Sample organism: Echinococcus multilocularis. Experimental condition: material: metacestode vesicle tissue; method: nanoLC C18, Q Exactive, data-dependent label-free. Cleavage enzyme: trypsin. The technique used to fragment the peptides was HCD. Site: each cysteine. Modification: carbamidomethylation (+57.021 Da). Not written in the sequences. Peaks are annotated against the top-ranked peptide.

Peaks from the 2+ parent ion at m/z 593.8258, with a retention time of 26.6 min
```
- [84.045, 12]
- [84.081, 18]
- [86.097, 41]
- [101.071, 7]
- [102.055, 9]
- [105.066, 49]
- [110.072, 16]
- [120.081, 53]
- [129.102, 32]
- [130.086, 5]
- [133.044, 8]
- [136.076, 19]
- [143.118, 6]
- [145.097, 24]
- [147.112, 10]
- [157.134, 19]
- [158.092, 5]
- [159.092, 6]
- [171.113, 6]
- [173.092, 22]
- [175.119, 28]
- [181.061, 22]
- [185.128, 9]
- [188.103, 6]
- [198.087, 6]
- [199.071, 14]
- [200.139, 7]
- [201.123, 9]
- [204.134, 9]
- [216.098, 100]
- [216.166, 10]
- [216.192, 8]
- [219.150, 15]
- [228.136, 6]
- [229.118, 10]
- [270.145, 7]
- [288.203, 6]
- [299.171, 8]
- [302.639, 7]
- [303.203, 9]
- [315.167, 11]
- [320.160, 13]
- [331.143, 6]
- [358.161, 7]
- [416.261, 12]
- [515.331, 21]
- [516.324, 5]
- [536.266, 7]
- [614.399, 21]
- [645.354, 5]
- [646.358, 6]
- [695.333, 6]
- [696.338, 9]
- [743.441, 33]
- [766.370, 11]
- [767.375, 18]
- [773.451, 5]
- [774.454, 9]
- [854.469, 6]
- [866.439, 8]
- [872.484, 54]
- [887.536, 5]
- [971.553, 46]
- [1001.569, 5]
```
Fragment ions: y1+ at 175.12, y2+ at 288.20, y3+ at 416.26, y4+ at 515.33, y5+ at 614.40, y6+ at 743.44, y7+ at 872.48, y8+ at 971.55, b2+ at 216.10, b3+ at 315.17, y1-NH3+ at 158.09, y7-H2O+ at 854.47, b2-H2O+ at 198.09, b2-NH3+ at 199.07, a2+ at 188.10, int QV-CO at 200.14, int VE-CO at 201.12, int QV at 228.14, int VE at 229.12, int VEE at 358.16, Imm-E-H2O at 84.05, Imm-L/I at 86.10, Imm-Q at 101.07, Imm-E at 102.06
What it could be:
- SQVEEVVQLR [0.99]
Precursor mass error: +1.4 ppm
Cleavages seen: 8 of 9
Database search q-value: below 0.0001
Species: Echinococcus multilocularis
Apparently also in the isolation window: TAFVAGYGDVGK, 2+, precursor 592.80. Ions: y1+ at 147.11, b2+ at 173.09, y2+ at 204.13, y3+ at 303.20, b3+ at 320.16, y7+ at 695.33, y8+ at 766.37, b8+ at 767.38